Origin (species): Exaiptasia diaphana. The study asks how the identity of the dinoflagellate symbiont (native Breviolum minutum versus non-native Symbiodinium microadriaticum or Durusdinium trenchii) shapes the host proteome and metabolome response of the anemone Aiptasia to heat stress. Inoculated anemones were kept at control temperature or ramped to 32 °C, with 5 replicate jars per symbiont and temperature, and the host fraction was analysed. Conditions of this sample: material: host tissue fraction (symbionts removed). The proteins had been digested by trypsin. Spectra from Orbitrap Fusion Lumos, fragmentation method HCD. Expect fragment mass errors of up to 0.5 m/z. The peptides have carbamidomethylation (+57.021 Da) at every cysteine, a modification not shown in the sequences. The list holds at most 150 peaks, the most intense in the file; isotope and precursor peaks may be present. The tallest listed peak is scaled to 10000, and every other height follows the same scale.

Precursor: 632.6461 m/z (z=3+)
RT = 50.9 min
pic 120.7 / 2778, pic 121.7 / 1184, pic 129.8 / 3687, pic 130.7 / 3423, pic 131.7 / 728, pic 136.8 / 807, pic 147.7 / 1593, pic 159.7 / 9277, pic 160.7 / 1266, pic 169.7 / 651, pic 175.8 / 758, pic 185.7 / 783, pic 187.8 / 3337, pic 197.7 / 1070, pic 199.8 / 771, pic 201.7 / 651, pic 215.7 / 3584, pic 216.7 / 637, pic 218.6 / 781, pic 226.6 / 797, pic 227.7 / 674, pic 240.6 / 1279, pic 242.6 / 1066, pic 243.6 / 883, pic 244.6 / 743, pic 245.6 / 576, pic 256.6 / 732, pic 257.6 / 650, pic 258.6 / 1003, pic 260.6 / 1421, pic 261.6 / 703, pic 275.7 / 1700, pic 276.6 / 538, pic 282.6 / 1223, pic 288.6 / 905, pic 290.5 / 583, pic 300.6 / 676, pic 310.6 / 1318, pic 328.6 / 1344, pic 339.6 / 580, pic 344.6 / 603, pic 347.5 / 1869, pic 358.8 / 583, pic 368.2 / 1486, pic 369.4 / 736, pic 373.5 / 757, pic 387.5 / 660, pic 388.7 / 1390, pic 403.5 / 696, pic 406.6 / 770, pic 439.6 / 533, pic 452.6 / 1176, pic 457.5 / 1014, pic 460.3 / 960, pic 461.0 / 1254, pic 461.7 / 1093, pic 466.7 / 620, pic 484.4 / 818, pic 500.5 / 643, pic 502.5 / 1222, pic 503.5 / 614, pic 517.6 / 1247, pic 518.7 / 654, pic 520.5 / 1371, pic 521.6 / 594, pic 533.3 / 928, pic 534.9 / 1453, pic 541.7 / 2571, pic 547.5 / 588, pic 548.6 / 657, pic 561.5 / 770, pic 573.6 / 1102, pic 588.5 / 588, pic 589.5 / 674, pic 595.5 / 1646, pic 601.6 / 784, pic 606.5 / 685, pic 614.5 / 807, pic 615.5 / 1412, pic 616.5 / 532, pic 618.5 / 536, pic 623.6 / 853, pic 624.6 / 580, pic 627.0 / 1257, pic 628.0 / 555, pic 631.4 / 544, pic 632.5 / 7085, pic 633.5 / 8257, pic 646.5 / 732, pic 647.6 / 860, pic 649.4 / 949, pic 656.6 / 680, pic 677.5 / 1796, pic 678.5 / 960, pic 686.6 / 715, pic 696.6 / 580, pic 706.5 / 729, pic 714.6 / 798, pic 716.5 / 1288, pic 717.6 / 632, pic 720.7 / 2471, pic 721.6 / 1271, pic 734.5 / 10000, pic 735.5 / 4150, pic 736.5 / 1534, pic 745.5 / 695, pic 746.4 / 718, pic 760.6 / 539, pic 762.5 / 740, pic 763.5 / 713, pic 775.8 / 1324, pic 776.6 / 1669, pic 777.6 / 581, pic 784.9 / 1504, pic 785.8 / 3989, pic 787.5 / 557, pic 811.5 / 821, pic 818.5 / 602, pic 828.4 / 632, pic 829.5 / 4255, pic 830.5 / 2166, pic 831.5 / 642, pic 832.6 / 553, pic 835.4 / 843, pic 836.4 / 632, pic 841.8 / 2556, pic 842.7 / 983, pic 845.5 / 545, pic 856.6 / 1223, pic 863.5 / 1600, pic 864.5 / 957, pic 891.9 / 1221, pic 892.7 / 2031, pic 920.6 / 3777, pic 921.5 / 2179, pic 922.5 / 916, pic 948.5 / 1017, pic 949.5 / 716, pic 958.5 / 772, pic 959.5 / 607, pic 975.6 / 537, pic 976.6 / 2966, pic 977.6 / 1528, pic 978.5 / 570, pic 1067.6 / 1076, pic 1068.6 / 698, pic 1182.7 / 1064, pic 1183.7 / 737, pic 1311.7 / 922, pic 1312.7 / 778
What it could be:
1) [+42.0106]-ATLEKEDFWGCELKK, probability 0.99
Elemental formula: C85H130N20O27S; Monoisotopic mass: 1894.9135 Da; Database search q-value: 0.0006; Source protein: Nucleoplasmin-like protein ANO39 (A0A913X038); Residues: 2-16; Precursor neutral mass: 1894.916 Da; Order not fixed by the main ion series: A1-T2, C11-K15
Annotated peaks:
677.5 y5
734.5 y6
920.6 y7
461.0 y7^2
1067.6 y8
1182.7 y9
1311.7 y10
656.6 y10^2
720.7 y11^2
784.9 y12^2
841.8 y13^2
714.6 b6
829.5 b7
976.6 b8
716.5 y6-H2O
958.5 b8-H2O
811.5 b13^2 or b7-H2O
627.0 parent-H2O^3
678.5 y5 iso1
735.5 y6 iso1
830.5 b7 iso1
921.5 y7 iso1
977.6 b8 iso1
1068.6 y8 iso1
1183.7 y9 iso1
1312.7 y10 iso1